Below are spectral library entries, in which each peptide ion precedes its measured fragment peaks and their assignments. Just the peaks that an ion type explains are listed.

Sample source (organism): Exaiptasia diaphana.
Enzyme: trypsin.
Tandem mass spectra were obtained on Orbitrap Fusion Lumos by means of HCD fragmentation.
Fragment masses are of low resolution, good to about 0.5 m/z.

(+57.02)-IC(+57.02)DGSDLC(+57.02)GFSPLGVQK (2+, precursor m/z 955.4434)
143.15: 1000 a1
129.19: 663 y1-H2O
641.47: 598 y6
728.45: 445 y7
258.17: 431 y2-NH3
932.56: 397 y9
705.26: 356 b6
1092.63: 356 y10
431.33: 349 y4
120.11: 347 F immonium
303.22: 269 a2
275.20: 264 y2
331.22: 259 b2
933.50: 243 y9 iso1
147.21: 237 y1
946.66: 231 precursor-H2O++
446.25: 214 b3
790.47: 211 y15++ or a7
818.26: 195 b7
1093.61: 191 y10 iso1
1205.67: 189 y11
729.40: 171 y7 iso1
572.36: 167 b5-H2O
1206.66: 166 y11 iso1
503.32: 166 b4
711.46: 152 y7-NH3
624.45: 149 y6-NH3
978.48: 145 b8
687.35: 144 b6-H2O
P(correct): 0.85